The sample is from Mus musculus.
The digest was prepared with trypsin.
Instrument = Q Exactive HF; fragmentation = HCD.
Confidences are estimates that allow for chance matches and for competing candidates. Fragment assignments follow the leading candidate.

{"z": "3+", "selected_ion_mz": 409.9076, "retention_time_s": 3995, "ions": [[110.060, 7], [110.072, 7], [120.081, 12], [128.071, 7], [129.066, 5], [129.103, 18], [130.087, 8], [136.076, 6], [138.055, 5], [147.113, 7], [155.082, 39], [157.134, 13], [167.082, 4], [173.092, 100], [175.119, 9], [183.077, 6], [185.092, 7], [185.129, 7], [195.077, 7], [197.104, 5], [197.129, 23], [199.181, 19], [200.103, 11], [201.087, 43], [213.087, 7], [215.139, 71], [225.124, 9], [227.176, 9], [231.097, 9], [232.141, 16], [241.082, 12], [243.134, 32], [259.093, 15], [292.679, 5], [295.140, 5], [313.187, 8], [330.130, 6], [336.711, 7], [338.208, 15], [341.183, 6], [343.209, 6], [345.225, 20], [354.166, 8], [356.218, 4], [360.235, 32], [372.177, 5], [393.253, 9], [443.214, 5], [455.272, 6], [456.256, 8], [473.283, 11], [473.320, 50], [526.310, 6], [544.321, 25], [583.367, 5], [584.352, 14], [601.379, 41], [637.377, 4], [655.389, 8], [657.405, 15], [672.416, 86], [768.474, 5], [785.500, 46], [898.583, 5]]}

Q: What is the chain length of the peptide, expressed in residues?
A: Its length is 11 residues.

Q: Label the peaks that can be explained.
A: y1-H2O+ 129.103; y1-NH3+ 130.087; y1+ 147.113; int(LA-CO) 157.134; a2+ 173.092; b2-H2O+ 183.077; int(LA) 185.129; int(LL-CO) 199.181; int(AQ) 200.103; b2+ 201.087; int(EL-CO) 215.139; int(EL-H2O) 225.124; int(LL) 227.176; int(EE-CO) 231.097; int(EE-H2O) 241.082; int(EL) 243.134; int(EE) 259.093; y5-NH3++ 292.679; int(LAQ) 313.187; b3+ 330.130; y6++ 336.711; int(ELL-H2O) 338.208; y3-NH3+ 343.209; int(EEL-H2O) 354.166; int(ELL) 356.218; y3+ 360.235; int(EEL) 372.177; y7++ 393.253; b4+ 443.214; int(QLGR) 455.272; y4+ 473.320; y5-NH3+ 584.352; y5+ 601.379; y6-NH3+ 655.389; y6+ 672.416; y7-NH3+ 768.474; y7+ 785.500; y8+ 898.583

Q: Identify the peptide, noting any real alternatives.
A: AEELLAQLGRK
Certainty: 0.99